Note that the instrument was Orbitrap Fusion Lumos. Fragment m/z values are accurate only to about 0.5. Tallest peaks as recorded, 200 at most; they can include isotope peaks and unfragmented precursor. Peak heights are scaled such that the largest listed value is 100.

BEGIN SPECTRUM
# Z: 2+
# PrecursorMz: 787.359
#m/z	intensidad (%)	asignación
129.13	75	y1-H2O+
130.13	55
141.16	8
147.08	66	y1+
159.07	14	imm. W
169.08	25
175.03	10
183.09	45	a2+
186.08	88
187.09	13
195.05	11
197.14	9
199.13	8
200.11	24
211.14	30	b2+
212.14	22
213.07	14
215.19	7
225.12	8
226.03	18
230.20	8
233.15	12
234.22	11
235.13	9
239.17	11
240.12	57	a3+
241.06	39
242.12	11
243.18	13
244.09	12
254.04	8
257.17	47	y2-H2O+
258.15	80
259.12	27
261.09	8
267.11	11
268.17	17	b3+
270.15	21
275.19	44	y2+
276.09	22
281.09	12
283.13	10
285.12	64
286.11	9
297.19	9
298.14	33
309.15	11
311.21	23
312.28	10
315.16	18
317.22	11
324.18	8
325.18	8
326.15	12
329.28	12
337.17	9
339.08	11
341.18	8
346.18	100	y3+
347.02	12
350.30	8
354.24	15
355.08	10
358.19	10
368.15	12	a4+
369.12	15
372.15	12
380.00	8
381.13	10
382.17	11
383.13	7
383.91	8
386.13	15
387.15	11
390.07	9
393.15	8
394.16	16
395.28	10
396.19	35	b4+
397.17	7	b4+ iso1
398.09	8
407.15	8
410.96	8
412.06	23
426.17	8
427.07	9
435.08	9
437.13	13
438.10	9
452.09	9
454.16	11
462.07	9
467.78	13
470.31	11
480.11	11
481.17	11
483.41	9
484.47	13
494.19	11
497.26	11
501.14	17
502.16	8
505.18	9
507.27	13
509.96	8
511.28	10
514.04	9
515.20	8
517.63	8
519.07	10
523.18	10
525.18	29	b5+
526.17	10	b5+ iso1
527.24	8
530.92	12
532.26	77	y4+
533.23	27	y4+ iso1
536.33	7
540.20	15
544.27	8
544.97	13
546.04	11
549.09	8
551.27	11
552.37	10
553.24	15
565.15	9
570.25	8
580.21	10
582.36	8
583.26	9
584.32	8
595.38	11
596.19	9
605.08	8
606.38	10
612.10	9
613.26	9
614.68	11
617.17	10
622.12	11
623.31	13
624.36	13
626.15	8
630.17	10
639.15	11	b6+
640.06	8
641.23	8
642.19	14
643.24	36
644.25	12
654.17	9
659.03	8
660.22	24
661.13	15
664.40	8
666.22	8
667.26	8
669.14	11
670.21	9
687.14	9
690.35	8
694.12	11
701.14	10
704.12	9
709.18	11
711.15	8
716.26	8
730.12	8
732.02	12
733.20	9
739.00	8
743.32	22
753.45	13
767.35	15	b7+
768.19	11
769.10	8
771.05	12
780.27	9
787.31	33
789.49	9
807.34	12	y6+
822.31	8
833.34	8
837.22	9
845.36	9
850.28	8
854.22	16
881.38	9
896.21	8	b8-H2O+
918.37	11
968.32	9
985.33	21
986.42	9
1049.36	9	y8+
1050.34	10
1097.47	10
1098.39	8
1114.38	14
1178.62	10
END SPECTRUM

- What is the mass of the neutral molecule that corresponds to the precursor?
  1572.703 Da, calculated as (m/z − 1.00728) × 2.

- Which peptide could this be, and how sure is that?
    [Ammonia-loss]-QVGQENQM[Oxidation]QWAQK, probability 0.99